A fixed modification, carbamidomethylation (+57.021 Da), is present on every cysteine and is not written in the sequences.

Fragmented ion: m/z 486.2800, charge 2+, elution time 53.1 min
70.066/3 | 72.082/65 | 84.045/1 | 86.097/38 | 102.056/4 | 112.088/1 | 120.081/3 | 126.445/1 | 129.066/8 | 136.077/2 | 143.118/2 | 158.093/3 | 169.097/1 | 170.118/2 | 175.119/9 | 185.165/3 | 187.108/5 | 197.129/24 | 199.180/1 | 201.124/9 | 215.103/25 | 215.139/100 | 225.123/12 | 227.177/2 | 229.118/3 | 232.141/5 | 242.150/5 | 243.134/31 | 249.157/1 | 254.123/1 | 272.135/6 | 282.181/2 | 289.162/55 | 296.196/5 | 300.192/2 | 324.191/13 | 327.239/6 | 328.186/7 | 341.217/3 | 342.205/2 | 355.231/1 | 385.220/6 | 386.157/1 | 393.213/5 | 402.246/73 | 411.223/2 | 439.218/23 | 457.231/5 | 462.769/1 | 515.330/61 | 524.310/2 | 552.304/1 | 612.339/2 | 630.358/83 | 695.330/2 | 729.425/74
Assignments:
mz,ion
175.119,y1
232.141,y2
289.162,y3
402.246,y4
515.330,y5
630.358,y6
729.425,y7
243.134,b2
342.205,b3
457.231,b4
158.093,y1-NH3
272.135,y3-NH3
385.220,y4-NH3
225.123,b2-H2O
324.191,b3-H2O
439.218,b4-H2O
552.304,b5-H2O
102.056,a1
215.139,a2
187.108,int(VD-CO)
199.180,int(IL-CO)
201.124,int(DI-CO)
215.103,int(VD)
227.177,int(IL)
229.118,int(DI)
328.186,int(IVD)
341.217,int(ILGG)
72.082,imm V
84.045,imm E-H2O
86.097,imm L/I
112.088,imm R-NH3
Peptide call: EIVDILGGR (0.99)
Formula: C42H74N12O14
From protein: ATP-dependent 6-phosphofructokinase (SMACR_01314, A0A8S8ZWE2)
Protein's organism: Sordaria macrospora
Measured neutral mass: 970.545 Da

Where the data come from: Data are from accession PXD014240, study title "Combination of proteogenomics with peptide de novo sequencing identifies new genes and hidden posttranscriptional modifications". The sample is from Sordaria macrospora. Experimental condition: strain: R19027 (wild type); genotype: wild type; genome: PRJNA391581; material: mycelium; time: 7 days; medium: BMM liquid medium; method: trypsin digestion, pH 8. Digestion: trypsin.